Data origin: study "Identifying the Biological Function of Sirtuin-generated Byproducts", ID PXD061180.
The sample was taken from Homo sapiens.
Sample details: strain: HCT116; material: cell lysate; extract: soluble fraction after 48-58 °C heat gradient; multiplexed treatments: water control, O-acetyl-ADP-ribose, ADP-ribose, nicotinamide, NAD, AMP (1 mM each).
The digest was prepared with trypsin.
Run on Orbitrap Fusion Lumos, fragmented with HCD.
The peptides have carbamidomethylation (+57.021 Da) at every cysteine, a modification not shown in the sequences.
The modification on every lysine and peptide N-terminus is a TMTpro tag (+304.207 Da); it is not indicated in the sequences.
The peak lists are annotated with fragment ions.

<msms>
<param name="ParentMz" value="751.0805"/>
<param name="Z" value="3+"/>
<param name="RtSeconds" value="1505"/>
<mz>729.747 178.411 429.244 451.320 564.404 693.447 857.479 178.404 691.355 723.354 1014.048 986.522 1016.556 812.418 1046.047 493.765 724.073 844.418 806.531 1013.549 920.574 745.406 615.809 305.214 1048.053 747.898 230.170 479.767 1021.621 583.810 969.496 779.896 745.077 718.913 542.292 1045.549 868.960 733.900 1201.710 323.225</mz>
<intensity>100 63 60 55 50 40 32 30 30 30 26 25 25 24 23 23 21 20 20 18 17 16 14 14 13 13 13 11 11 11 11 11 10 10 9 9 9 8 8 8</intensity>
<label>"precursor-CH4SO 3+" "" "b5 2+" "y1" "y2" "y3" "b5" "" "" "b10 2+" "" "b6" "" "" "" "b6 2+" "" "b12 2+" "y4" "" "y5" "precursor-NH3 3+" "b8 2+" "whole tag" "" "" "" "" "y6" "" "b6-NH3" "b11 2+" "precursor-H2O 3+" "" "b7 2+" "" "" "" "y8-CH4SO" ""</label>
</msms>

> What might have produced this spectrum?
RPSPDEPM[Oxidation]TNLELK (0.99)